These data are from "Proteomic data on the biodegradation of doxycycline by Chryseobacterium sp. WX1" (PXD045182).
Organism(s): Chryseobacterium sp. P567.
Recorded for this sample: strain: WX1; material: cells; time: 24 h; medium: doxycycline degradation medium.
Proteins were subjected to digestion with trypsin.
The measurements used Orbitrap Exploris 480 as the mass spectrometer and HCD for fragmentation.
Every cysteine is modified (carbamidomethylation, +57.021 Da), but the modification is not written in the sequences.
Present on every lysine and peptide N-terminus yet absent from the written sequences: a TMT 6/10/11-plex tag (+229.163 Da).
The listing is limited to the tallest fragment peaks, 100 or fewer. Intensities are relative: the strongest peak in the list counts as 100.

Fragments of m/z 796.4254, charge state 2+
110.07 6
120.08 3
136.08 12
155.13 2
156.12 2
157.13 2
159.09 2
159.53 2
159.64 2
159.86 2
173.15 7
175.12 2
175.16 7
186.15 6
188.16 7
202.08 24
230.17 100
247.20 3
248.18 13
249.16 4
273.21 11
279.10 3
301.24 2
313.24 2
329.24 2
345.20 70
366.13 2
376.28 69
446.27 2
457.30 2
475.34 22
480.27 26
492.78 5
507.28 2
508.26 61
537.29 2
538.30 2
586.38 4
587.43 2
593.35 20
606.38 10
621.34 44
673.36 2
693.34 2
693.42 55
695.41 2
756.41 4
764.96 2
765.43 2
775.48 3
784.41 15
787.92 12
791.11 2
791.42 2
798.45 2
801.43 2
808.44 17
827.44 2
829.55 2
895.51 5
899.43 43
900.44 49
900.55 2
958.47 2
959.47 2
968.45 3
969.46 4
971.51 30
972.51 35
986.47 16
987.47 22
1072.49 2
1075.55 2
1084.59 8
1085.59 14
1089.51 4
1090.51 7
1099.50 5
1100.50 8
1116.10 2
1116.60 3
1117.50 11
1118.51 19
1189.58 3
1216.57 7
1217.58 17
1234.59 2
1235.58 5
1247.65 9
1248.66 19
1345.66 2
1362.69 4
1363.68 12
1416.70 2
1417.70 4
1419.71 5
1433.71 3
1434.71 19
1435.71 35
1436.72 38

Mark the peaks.
y1: 376.28
y2: 475.34
y3: 606.38
y4: 693.42
y5: 808.44
y6: 971.51
y7: 1084.59
y8: 1247.65
b1: 345.20
b2: 508.26
b3: 621.34
b4: 784.41
b5: 899.43
b6: 986.47
b7: 1117.50
b8: 1216.57
y5-NH3: 791.42
b6-H2O: 968.45
b7-H2O: 1099.50
a2: 480.27
a3: 593.35
a4: 756.41
a6: 958.47
a7: 1089.51
precursor-NH3++: 787.92
internal-YD: 279.10
internal-YDS: 366.13
immonium Y: 136.08
cleaved tag: 230.17
b5 isotope: 900.44
a6 isotope: 959.47
y6 isotope: 972.51

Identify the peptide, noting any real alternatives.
{"DYIYDSMVK": "secure"}

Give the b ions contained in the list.
b1, b2, b3, b4, b5, b6, b7 and b8.

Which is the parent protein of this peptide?
HD domain-containing protein (EG352_18950, A0AAD0YYI7, Chryseobacterium indologenes), residues 342 to 350; it is shared, with other genes numbering 5.